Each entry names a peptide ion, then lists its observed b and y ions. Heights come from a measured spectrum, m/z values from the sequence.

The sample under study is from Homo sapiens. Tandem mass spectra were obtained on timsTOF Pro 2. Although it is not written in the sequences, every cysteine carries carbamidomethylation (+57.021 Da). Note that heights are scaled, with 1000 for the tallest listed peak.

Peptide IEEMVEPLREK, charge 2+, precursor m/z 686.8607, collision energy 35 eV
    243.134 = 391 b2
    372.177 = 540 b3
    432.257 = 494 y3
    503.217 = 172 b4
    642.393 = 667 y5
    771.436 = 230 y6
    870.504 = 1000 y7
    1001.545 = 425 y8
    1130.587 = 345 y9
    1259.630 = 448 y10

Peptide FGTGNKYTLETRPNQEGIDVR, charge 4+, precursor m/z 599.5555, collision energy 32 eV
    274.187 = 1000 y2
    389.214 = 149 y3
    559.320 = 432 y5
    592.313 = 824 y10++
    642.836 = 757 y11++
    688.362 = 135 y6
    707.358 = 284 y12++
    763.900 = 541 y13++
    814.424 = 419 y14++
    816.421 = 297 y7
    895.955 = 771 y15++
    947.458 = 365 b17++
    1017.024 = 135 y17++
    1027.517 = 149 y9

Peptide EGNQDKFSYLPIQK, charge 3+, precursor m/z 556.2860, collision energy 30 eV
    275.171 = 179 y2
    301.114 = 309 b3
    388.255 = 301 y3
    485.308 = 1000 y4
    544.200 = 187 b5
    562.329 = 398 y9++
    598.392 = 463 y5
    672.295 = 569 b6
    761.456 = 236 y6
    848.488 = 350 y7
    1069.458 = 81 b9

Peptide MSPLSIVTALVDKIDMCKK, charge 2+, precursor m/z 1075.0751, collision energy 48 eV
    275.208 = 1000 y2
    566.279 = 107 y4
    728.401 = 97 b7
    794.390 = 107 y6
    922.485 = 107 y7
    1013.570 = 379 b10
    1037.512 = 262 y8
    1249.664 = 214 y10
    1421.749 = 214 y12
    1583.871 = 117 b15

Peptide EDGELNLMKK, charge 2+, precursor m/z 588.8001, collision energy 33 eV
    275.208 = 571 y2
    431.141 = 393 b4
    519.332 = 179 y4
    633.375 = 1000 y5
    746.459 = 196 y6
    932.523 = 571 y8

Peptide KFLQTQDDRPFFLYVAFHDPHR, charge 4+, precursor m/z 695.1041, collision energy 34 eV
    312.178 = 830 y2
    331.162 = 840 y5++
    389.255 = 627 b3
    404.696 = 947 y6++
    409.231 = 1000 y3
    440.215 = 511 y7++
    489.749 = 681 y8++
    517.313 = 266 b4
    524.258 = 383 y4
    571.281 = 479 y9++
    627.823 = 287 y10++
    661.316 = 936 y5
    688.852 = 670 b11++
    701.357 = 138 y11++
    762.386 = 638 b12++
    808.385 = 234 y6
    818.928 = 117 b13++
    861.446 = 213 b7
    879.422 = 223 y7
    900.459 = 436 b14++
    901.468 = 479 y14++
    949.994 = 649 b15++
    978.490 = 383 y8
    985.512 = 309 b16++
    1016.495 = 404 y16++
    1059.046 = 447 b17++
    1080.524 = 383 y17++
    1131.048 = 862 y18++
    1141.554 = 106 y9
    1195.077 = 575 y19++

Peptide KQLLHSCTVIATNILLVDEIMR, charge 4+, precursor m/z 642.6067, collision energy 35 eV
    483.329 = 579 b4
    484.753 = 1000 b8++
    534.287 = 421 b9++
    548.286 = 284 y4
    590.829 = 800 b10++
    620.388 = 326 b5
    626.348 = 769 b11++
    663.313 = 558 y5
    676.871 = 137 b12++
    733.893 = 832 b13++
    762.381 = 505 y6
    790.435 = 379 b14++
    875.466 = 284 y7
    968.498 = 253 b8
    988.550 = 337 y8

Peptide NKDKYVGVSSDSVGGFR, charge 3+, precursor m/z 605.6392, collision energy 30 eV
    322.187 = 169 y2
    379.209 = 190 y3
    436.230 = 444 y4
    452.748 = 704 b8++
    456.215 = 310 y9++
    486.267 = 155 b4
    534.259 = 331 y11++
    535.299 = 1000 y5
    597.293 = 296 b11++
    622.331 = 599 y6
    640.810 = 176 b12++
    649.330 = 176 b5
    718.854 = 430 b14++
    729.373 = 458 y14++
    737.358 = 275 y7
    748.399 = 85 b6
    786.886 = 162 y15++
    805.420 = 204 b7
    824.390 = 437 y8
    904.489 = 317 b8
    911.422 = 225 y9
    991.521 = 92 b9
    1067.512 = 99 y11
    1078.553 = 183 b10
    1166.580 = 387 y12